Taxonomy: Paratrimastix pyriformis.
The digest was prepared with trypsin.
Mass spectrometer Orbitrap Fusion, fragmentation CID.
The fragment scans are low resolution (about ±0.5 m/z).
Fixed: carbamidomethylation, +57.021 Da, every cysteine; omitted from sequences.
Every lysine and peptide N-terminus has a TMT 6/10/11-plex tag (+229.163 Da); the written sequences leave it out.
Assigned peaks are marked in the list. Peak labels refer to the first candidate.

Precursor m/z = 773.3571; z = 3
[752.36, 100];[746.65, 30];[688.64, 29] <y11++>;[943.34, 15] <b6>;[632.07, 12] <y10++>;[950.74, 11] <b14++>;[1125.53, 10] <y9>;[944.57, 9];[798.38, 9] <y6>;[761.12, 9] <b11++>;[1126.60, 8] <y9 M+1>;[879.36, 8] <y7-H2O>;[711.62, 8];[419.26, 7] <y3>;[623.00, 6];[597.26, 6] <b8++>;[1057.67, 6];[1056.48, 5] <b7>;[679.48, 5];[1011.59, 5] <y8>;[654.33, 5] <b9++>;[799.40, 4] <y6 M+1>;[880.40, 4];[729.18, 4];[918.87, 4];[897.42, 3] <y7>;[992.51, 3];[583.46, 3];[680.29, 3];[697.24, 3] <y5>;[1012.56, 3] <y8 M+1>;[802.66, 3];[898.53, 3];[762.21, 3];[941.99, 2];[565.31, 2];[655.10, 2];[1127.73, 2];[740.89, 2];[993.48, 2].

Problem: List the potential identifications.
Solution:
* M[+15.9949]AYCGDLHNNVTYDLMR | 0.99

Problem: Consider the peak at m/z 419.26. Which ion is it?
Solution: Assignment for m/z 419.26: y3, i.e. the last 3 residues (LMR), charge 1+.

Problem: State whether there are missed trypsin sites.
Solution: Count: 0.

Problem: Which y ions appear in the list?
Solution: y3, y5, y6, y7, y8, y9, y10 and y11.